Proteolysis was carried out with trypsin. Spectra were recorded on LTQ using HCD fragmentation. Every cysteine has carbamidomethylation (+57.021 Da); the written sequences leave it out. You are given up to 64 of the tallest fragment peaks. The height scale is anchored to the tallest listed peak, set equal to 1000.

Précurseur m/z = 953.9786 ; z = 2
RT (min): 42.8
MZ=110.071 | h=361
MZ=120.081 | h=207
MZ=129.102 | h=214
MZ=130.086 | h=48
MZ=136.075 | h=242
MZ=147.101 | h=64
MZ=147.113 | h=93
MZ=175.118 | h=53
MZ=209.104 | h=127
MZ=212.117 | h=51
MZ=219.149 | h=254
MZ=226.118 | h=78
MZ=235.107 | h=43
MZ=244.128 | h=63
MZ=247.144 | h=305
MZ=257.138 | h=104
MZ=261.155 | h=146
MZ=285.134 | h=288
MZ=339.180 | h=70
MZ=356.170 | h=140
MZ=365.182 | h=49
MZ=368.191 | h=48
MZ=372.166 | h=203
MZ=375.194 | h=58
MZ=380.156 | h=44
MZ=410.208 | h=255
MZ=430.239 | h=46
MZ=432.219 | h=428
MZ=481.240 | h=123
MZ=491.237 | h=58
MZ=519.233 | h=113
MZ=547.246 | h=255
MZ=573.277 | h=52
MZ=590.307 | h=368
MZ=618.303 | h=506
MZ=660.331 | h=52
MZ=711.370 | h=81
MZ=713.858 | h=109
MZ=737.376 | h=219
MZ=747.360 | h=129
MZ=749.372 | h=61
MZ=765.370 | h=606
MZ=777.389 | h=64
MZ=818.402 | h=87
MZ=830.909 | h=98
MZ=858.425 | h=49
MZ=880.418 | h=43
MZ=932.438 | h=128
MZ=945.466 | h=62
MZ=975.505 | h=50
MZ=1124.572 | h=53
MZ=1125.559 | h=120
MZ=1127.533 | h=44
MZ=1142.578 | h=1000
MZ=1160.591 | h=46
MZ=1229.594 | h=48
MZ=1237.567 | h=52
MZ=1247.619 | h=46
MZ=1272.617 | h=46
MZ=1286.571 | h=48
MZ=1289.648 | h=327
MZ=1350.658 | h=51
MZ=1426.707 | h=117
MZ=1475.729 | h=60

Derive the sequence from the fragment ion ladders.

The precursor at m/z 953.9786 with charge 2+ has a neutral mass of 1905.943 Da.

y series, C-terminal end first, starting from the mass of water plus a proton (19.018):
y1 147.113: +128.095 = K
y2 261.155: +114.042 = N
y3 375.194: +114.039 = N
y4 432.219: +57.025 = G
y5 547.246: +115.027 = D
y6 660.331: +113.085 = L/I
y7 747.360: +87.029 = S
y8 818.402: +71.042 = A
y9 932.438: +114.036 = N
y11 1142.578: +210.140 = perhaps L/I + P (order unknown)
y12 1289.648: +147.070 = F
y13 1426.707: +137.059 = H
From the final y ion to the whole peptide (MH+): 480.24 = an unread stretch

b-ion series, N-terminus onward, starting at 1.007 (a proton):
b2 247.144: +246.137 = perhaps F + V (order unknown)
b3 410.208: +163.064 = Y
b4 481.240: +71.032 = A
b5 618.303: +137.063 = H
b6 765.370: +147.067 = F
b8 975.505: +210.135 = perhaps L/I + P (order unknown)
b10 1160.591: +185.086 = perhaps A + N, or G + Q (order unknown)
b11 1247.619: +87.028 = S
b13 1475.729: +228.110 = perhaps D + L/I, or E + V, or M + P (order unknown)

Sequence with mass gaps: <gap 246.137>YAHF<gap 210.135>NASLDGNNK. L is written for L/I.

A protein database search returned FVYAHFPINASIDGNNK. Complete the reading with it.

Gap 246.137 -> FV (246.137)
Gap 210.135 -> PI (210.137)
The peptide's calculated mass is 1905.937 Da.

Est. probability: 99%
Ion assignments:
- y1+, 147.113
- y2+, 261.155
- y3+, 375.194
- y4+, 432.219
- y5+, 547.246
- y6+, 660.331
- y7+, 747.360
- y8+, 818.402
- y9+, 932.438
- y11+, 1142.578
- y12+, 1289.648
- y13+, 1426.707
- y13++, 713.858
- y14++, 749.372
- y15++, 830.909
- b2+, 247.144
- b3+, 410.208
- b4+, 481.240
- b5+, 618.303
- b6+, 765.370
- b8+, 975.505
- b10+, 1160.591
- b11+, 1247.619
- b13+, 1475.729
- y1-H2O+, 129.102
- y1-NH3+, 130.086
- y2-NH3+, 244.128
- y11-H2O+, 1124.572
- y11-NH3+, 1125.559
- y12-NH3+, 1272.617
- b11-H2O+, 1229.594
- a2+, 219.149
- a5+, 590.307
- a6+, 737.376
- precursor-NH3++, 945.466
- int. AH, 209.104
- int. YA, 235.107
- int. HF-CO, 257.138
- int. HF, 285.134
- int. AHF, 356.170
- int. YAH, 372.166
- int. YAHF, 519.233
- H immonium, 110.071
- F immonium, 120.081
- Y immonium, 136.075